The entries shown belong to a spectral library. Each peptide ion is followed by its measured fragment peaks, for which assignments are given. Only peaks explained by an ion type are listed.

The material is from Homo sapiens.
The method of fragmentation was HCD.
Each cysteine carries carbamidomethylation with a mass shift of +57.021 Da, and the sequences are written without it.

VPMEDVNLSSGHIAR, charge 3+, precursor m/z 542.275
169.1331 11 <a2>
175.1182 9 <y1>
201.1057 13 <int. PM-CO>
229.0994 9 <int. PM>
246.1541 11 <y2>
248.6517 7 <y4++>
261.0876 8 <int. ME>
320.6781 10 <y6++>
359.2388 9 <y3>
473.1686 15 <int. PMED>
496.2991 11 <y4>
509.2523 100 <y14+++>
553.3218 10 <y5>
572.2337 13 <b5>
584.8100 14 <y11++>
640.3504 61 <y6>
649.3254 18 <y12++>
686.2802 17 <int. PMEDVN>
714.8475 11 <y13++>
727.3862 86 <y7>
763.3645 10 <y14++>
840.4639 36 <y8>
Assignment confidence: very strong